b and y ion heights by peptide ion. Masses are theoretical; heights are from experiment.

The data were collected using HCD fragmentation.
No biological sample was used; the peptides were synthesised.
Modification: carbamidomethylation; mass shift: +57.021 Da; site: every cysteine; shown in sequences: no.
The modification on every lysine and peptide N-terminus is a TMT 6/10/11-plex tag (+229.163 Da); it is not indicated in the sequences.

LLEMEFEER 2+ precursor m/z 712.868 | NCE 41
m/z: 175.119 Int.: 1.00 y(1)
m/z: 304.162 Int.: 0.77 y(2)
m/z: 343.254 Int.: 0.65 b(1)
m/z: 355.161 Int.: 0.03 y(5)^2+
m/z: 433.204 Int.: 0.05 y(3)
m/z: 456.338 Int.: 0.32 b(2)
m/z: 485.203 Int.: 0.02 y(7)^2+
m/z: 580.273 Int.: 0.31 y(4)
m/z: 585.381 Int.: 0.83 b(3)
m/z: 709.315 Int.: 0.06 y(5)
m/z: 716.421 Int.: 0.41 b(4)
m/z: 840.356 Int.: 0.23 y(6)
m/z: 845.464 Int.: 0.64 b(5)
m/z: 969.398 Int.: 0.11 y(7)
m/z: 992.532 Int.: 0.12 b(6)
m/z: 1082.482 Int.: 0.19 y(8)
m/z: 1121.575 Int.: 0.06 b(7)

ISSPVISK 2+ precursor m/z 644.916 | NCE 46
m/z: 343.254 Int.: 1.00 b(1)
m/z: 376.276 Int.: 0.54 y(1)
m/z: 430.286 Int.: 0.91 b(2)
m/z: 463.308 Int.: 0.97 y(2)
m/z: 517.318 Int.: 0.78 b(3)
m/z: 576.392 Int.: 0.62 y(3)
m/z: 614.371 Int.: 0.09 b(4)
m/z: 675.460 Int.: 0.09 y(4)
m/z: 713.440 Int.: 0.45 b(5)
m/z: 772.513 Int.: 0.40 y(5)
m/z: 826.524 Int.: 0.11 b(6)
m/z: 859.545 Int.: 0.08 y(6)
m/z: 913.556 Int.: 0.02 b(7)
m/z: 946.577 Int.: 0.12 y(7)

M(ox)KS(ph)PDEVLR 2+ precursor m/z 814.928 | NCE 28
m/z: 175.119 Int.: 0.25 y(1)
m/z: 288.203 Int.: 0.09 y(2)
m/z: 377.206 Int.: 0.05 b(1)
m/z: 387.271 Int.: 0.20 y(3)
m/z: 516.314 Int.: 0.61 y(4)
m/z: 626.829 Int.: 0.04 y(8)^2+
m/z: 631.341 Int.: 0.03 y(5)
m/z: 727.872 Int.: 0.03 b(8)^2+
m/z: 728.394 Int.: 1.00 y(6)
m/z: 895.392 Int.: 0.02 y(7)
m/z: 1113.542 Int.: 0.13 b(5)
m/z: 1242.584 Int.: 0.04 b(6)
m/z: 1454.737 Int.: 0.04 b(8)

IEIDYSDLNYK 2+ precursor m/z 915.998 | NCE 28
m/z: 343.254 Int.: 0.56 b(1)
m/z: 376.276 Int.: 0.45 y(1)
m/z: 472.297 Int.: 0.67 b(2)
m/z: 539.339 Int.: 1.00 y(2)
m/z: 585.381 Int.: 0.33 b(3)
m/z: 653.382 Int.: 0.15 y(3)
m/z: 700.408 Int.: 0.57 b(4)
m/z: 766.466 Int.: 0.39 y(4)
m/z: 863.471 Int.: 0.15 b(5)
m/z: 881.493 Int.: 0.08 y(5)
m/z: 950.503 Int.: 0.09 b(6)
m/z: 968.525 Int.: 0.12 y(6)
m/z: 1065.530 Int.: 0.43 b(7)
m/z: 1131.588 Int.: 0.31 y(7)
m/z: 1178.614 Int.: 0.10 b(8)
m/z: 1246.615 Int.: 0.23 y(8)
m/z: 1292.657 Int.: 0.45 b(9)
m/z: 1359.699 Int.: 0.19 y(9)
m/z: 1455.720 Int.: 0.05 b(10)
m/z: 1488.742 Int.: 0.16 y(10)

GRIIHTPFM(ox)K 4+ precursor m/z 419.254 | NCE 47
m/z: 222.150 Int.: 1.00 b(2)^2+
m/z: 269.511 Int.: 0.10 b(5)^3+
m/z: 278.692 Int.: 0.20 b(3)^2+
m/z: 287.192 Int.: 0.08 b(1)
m/z: 303.194 Int.: 0.03 b(6)^3+
m/z: 335.234 Int.: 0.30 b(4)^2+
m/z: 335.693 Int.: 0.01 y(3)^2+
m/z: 376.276 Int.: 0.61 y(1)
m/z: 403.764 Int.: 0.46 b(5)^2+
m/z: 443.293 Int.: 0.17 b(2)
m/z: 454.287 Int.: 0.03 b(6)^2+
m/z: 523.311 Int.: 0.07 y(2)
m/z: 556.377 Int.: 0.06 b(3)
m/z: 669.461 Int.: 0.10 b(4)
m/z: 806.520 Int.: 0.02 b(5)

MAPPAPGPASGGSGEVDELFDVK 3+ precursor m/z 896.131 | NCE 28
m/z: 361.211 Int.: 0.04 b(1)
m/z: 376.276 Int.: 0.30 y(1)
m/z: 432.248 Int.: 0.25 b(2)
m/z: 475.344 Int.: 0.16 y(2)
m/z: 529.301 Int.: 0.02 b(3)
m/z: 590.371 Int.: 0.19 y(3)
m/z: 697.390 Int.: 1.00 b(5)
m/z: 733.882 Int.: 0.01 y(11)^2+
m/z: 737.440 Int.: 0.30 y(4)
m/z: 762.393 Int.: 0.01 y(12)^2+
m/z: 834.420 Int.: 0.02 y(14)^2+
m/z: 850.524 Int.: 0.11 y(5)
m/z: 851.465 Int.: 0.11 b(7)
m/z: 918.465 Int.: 0.05 y(16)^2+
m/z: 979.566 Int.: 0.06 y(6)
m/z: 995.502 Int.: 0.30 y(18)^2+
m/z: 1019.555 Int.: 0.09 b(9)
m/z: 1094.593 Int.: 0.17 y(7)
m/z: 1106.587 Int.: 0.05 b(10)
m/z: 1128.073 Int.: 0.02 y(21)^2+
m/z: 1163.608 Int.: 0.03 b(11)
m/z: 1193.661 Int.: 0.09 y(8)
m/z: 1220.630 Int.: 0.02 b(12)
m/z: 1307.661 Int.: 0.02 b(13)
m/z: 1322.704 Int.: 0.02 y(9)
m/z: 1364.683 Int.: 0.01 b(14)
m/z: 1379.726 Int.: 0.05 y(10)
m/z: 1466.758 Int.: 0.02 y(11)
m/z: 1493.726 Int.: 0.02 b(15)
m/z: 1523.779 Int.: 0.02 y(12)
m/z: 1580.801 Int.: 0.02 y(13)
m/z: 1667.833 Int.: 0.02 y(14)

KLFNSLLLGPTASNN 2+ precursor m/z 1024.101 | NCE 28
m/z: 247.104 Int.: 0.06 y(2)
m/z: 334.136 Int.: 0.10 y(3)
m/z: 405.173 Int.: 0.10 y(4)
m/z: 587.428 Int.: 0.09 b(1)
m/z: 603.273 Int.: 0.46 y(6)
m/z: 637.915 Int.: 0.37 b(7)^2+
m/z: 660.295 Int.: 1.00 y(7)
m/z: 694.458 Int.: 0.68 b(8)^2+
m/z: 700.512 Int.: 0.05 b(2)
m/z: 722.968 Int.: 0.55 b(9)^2+
m/z: 771.495 Int.: 0.03 b(10)^2+
m/z: 773.379 Int.: 0.34 y(8)
m/z: 822.018 Int.: 0.43 b(11)^2+
m/z: 847.581 Int.: 0.06 b(3)
m/z: 857.537 Int.: 0.38 b(12)^2+
m/z: 886.463 Int.: 0.14 y(9)
m/z: 901.053 Int.: 0.42 b(13)^2+
m/z: 958.074 Int.: 0.39 b(14)^2+
m/z: 961.624 Int.: 0.08 b(4)
m/z: 999.547 Int.: 0.02 y(10)
m/z: 1048.656 Int.: 0.07 b(5)
m/z: 1086.579 Int.: 0.01 y(11)
m/z: 1161.740 Int.: 0.32 b(6)
m/z: 1274.824 Int.: 0.61 b(7)
m/z: 1347.690 Int.: 0.01 y(13)
m/z: 1387.908 Int.: 0.93 b(8)
m/z: 1444.929 Int.: 0.33 b(9)
m/z: 1714.067 Int.: 0.01 b(12)

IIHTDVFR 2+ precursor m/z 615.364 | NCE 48
m/z: 175.119 Int.: 1.00 y(1)
m/z: 322.187 Int.: 0.14 y(2)
m/z: 343.254 Int.: 0.66 b(1)
m/z: 347.726 Int.: 0.06 b(4)^2+
m/z: 405.240 Int.: 0.23 b(5)^2+
m/z: 421.256 Int.: 0.46 y(3)
m/z: 456.338 Int.: 0.61 b(2)
m/z: 536.283 Int.: 0.05 y(4)
m/z: 593.397 Int.: 0.07 b(3)
m/z: 637.330 Int.: 0.08 y(5)
m/z: 774.389 Int.: 0.05 y(6)
m/z: 809.472 Int.: 0.08 b(5)
m/z: 887.473 Int.: 0.05 y(7)

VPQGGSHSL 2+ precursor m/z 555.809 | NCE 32
m/z: 110.071 Int.: 0.62 immonium H
m/z: 132.102 Int.: 0.02 y(1)
m/z: 219.134 Int.: 0.11 y(2)
m/z: 329.239 Int.: 0.61 b(1)
m/z: 356.193 Int.: 0.22 y(3)
m/z: 426.291 Int.: 0.02 b(2)
m/z: 443.225 Int.: 0.05 y(4)
m/z: 446.746 Int.: 0.93 b(7)^2+
m/z: 490.262 Int.: 1.00 b(8)^2+
m/z: 554.350 Int.: 0.11 b(3)
m/z: 557.268 Int.: 0.08 y(6)
m/z: 611.371 Int.: 0.05 b(4)
m/z: 668.393 Int.: 0.18 b(5)
m/z: 755.425 Int.: 0.75 b(6)
m/z: 782.379 Int.: 0.33 y(8)
m/z: 892.484 Int.: 0.06 b(7)